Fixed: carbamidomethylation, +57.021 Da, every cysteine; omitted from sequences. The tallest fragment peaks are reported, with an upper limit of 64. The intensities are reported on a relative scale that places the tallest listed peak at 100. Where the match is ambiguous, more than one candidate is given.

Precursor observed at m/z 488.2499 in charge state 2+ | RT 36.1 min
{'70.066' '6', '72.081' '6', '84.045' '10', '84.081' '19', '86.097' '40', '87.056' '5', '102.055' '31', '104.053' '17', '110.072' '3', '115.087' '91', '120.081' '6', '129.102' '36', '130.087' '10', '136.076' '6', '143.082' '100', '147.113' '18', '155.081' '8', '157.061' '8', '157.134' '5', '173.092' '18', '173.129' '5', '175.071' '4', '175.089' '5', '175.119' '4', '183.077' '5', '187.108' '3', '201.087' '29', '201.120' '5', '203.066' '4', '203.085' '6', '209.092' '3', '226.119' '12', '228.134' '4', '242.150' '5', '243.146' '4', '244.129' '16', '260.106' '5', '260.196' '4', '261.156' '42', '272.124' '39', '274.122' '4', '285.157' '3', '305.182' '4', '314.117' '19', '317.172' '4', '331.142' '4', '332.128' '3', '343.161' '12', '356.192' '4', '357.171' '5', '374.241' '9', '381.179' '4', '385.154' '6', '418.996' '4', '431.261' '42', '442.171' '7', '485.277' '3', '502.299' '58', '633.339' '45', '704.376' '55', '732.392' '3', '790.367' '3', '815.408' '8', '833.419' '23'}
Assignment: AAEAMAGLNK (99%)
Modifications: none
Share of listed intensity explained: 87%
Bonds covered: 8 of 9
Organism: Segatella baroniae
Measured neutral mass: 974.485 Da
Labelled peaks:
* 84.045 = E-H2O immonium
* 84.081 = K-NH3 immonium
* 86.097 = L/I immonium
* 87.056 = N immonium
* 102.055 = E immonium
* 104.053 = M immonium
* 115.087 = a(2)
* 129.102 = y(1)-H2O
* 130.087 = y(1)-NH3
* 143.082 = b(2)
* 147.113 = y(1)
* 173.092 = internal AE-CO
* 175.089 = internal AM-CO
* 183.077 = internal AE-H2O
* 201.087 = internal AE
* 203.085 = internal AM
* 228.134 = internal LN
* 242.150 = internal AGL
* 243.146 = y(2)-H2O
* 244.129 = a(3)
* 260.106 = internal MAG
* 261.156 = y(2)
* 272.124 = b(3)
* 274.122 = internal AMA
* 285.157 = internal GLN
* 314.117 = internal EAM-H2O
* 317.172 = y(6)++
* 331.142 = internal AMAG
* 332.128 = internal EAM
* 343.161 = b(4)
* 356.192 = internal AGLN
* 374.241 = y(3)
* 431.261 = y(4)
* 485.277 = y(5)-NH3
* 502.299 = y(5)
* 633.339 = y(6)
* 704.376 = y(7)
* 815.408 = y(8)-H2O
* 833.419 = y(8)

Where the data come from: Sample organism: Segatella baroniae B14. Conditions of this sample: strain: B14; material: cells; medium: M2-B. Digestion protease: trypsin. How were the spectra acquired? On Q Exactive HF, using HCD.